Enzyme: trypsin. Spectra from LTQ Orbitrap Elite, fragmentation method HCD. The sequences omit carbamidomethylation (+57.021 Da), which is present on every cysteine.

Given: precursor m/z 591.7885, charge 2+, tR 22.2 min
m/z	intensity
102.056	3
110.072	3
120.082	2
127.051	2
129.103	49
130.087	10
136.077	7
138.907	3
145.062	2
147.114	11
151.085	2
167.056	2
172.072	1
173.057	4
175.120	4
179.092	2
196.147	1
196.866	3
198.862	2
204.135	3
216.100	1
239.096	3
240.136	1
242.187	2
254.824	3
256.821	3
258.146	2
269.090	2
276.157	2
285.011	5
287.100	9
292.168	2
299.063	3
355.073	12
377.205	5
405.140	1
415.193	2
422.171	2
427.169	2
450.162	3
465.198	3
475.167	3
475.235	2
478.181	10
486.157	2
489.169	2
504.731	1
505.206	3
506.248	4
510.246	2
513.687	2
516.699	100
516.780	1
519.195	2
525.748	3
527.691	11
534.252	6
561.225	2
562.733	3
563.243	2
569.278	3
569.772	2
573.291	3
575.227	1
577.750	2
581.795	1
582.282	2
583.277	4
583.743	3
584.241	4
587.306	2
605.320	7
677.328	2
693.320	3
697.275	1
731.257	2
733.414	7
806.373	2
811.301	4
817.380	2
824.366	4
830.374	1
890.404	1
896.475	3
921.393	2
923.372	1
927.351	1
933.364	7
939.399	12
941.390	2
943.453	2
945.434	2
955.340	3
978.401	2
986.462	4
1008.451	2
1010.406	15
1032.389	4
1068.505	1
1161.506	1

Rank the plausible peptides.
- DGNYKVETEK, 0.99

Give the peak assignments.
102.06 = imm. E | 129.10 = y1-H2O | 130.09 = y1-NH3 | 136.08 = imm. Y | 145.06 = a2 | 147.11 = y1 | 173.06 = b2 | 258.15 = y2-H2O | 269.09 = b3-H2O | 276.16 = y2 | 287.10 = b3 | 377.21 = y3 | 422.17 = a4 | 450.16 = b4 | 506.25 = y4 | 583.28 = p-NH3++ | 587.31 = y5-H2O | 605.32 = y5 | 677.33 = b6 | 733.41 = y6 | 806.37 = b7 | 896.48 = y7

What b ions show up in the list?
b2, b3, b4, b6 and b7.

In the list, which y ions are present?
y1, y2, y3, y4, y5, y6 and y7.